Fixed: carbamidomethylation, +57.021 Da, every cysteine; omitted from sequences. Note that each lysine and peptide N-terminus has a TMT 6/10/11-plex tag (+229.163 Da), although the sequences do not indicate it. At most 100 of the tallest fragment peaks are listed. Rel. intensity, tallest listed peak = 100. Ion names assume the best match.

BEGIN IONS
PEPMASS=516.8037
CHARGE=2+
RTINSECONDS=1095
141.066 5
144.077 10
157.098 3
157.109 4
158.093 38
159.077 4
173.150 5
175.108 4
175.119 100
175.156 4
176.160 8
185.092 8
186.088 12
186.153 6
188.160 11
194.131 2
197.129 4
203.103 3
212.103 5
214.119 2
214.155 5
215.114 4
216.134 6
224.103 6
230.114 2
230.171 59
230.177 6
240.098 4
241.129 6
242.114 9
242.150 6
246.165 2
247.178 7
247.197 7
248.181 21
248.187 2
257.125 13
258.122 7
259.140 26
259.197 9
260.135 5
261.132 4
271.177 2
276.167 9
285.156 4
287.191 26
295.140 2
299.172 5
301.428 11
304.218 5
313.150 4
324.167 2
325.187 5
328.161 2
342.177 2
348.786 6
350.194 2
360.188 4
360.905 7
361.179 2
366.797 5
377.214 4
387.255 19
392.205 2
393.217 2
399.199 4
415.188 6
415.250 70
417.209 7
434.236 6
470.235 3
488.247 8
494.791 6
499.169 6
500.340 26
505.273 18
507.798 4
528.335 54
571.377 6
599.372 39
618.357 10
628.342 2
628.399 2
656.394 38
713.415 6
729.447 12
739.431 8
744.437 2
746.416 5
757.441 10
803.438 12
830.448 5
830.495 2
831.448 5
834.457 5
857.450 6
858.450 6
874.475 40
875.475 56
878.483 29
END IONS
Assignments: 141.07 is internal GT-H2O; 157.11 is y1-H2O; 158.09 is y1-NH3; 159.08 is internal GT; 175.11 is internal TT-CO; 175.12 is y1; 185.09 is internal TT-H2O; 203.10 is internal TT; 212.10 is internal AGT-H2O; 214.16 is internal QI-CO; 230.11 is internal AGT; 230.17 is whole tag; 242.15 is internal QI; 259.14 is y2-NH3; 259.20 is a1; 276.17 is y2; 287.19 is b1; 360.19 is y3-NH3; 377.21 is y3; 387.26 is a2; 415.25 is b2; 417.21 is y4-NH3; 434.24 is y4; 488.25 is y5-NH3; 500.34 is a3; 505.27 is y5; 507.80 is prec-H2O^2; 528.34 is b3; 571.38 is a4; 599.37 is b4; 618.36 is y6; 628.40 is a5; 656.39 is b5; 729.45 is a6; 739.43 is b6-H2O; 746.42 is y7; 757.44 is b6
Suggested sequence: GQIAGTTR
Reliability: high
Explained intensity: 60%
Cleavages seen: 7 of 7
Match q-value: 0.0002
Protein match: Chemokine-like protein TAFA-5 (Tafa5, Q91WE9)
Protein positions: 73-80
Taxon: Mus musculus
Observed mass: 1031.593 Da
Order not fixed by the main ion series: none

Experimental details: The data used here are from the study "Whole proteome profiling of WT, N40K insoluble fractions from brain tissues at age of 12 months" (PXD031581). The sample was obtained from Mus musculus. Sample details: run type: fraction series; material: hippocampus; time: 12 months of age; extract: RIPA-insoluble fraction (8 M urea, 2% SDS); tmt mix: wild type and N40K transgenic; fraction: 36. Digestion: trypsin. Instrument and fragmentation method: Q Exactive HF, HCD.